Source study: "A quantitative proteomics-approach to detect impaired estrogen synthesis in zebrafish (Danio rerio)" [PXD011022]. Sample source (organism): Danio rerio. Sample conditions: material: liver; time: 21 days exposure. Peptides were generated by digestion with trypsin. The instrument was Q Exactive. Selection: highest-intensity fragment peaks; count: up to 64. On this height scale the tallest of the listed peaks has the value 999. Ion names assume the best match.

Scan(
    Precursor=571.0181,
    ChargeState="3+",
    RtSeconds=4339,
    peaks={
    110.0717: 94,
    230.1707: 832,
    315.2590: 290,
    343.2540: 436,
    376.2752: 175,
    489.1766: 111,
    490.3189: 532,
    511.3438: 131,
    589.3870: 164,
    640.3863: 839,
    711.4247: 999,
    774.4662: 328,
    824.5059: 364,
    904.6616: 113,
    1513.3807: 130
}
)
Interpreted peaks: 230.1707 tag ion, 315.2590 a1, 343.2540 b1, 376.2752 y1, 490.3189 y2, 511.3438 b3, 589.3870 y3, 640.3863 b4, 711.4247 b5, 774.4662 y5, 824.5059 b6
Candidates, best first:
* [TMT6plex]-LPAEALLGQVNK[TMT6plex] | 0.99
Precursor error: -7.1 ppm | Intensity explained: 92% | Bonds covered: 9 of 11 | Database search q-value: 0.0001 | Species: Danio rerio | Precursor neutral mass: 1710.032 Da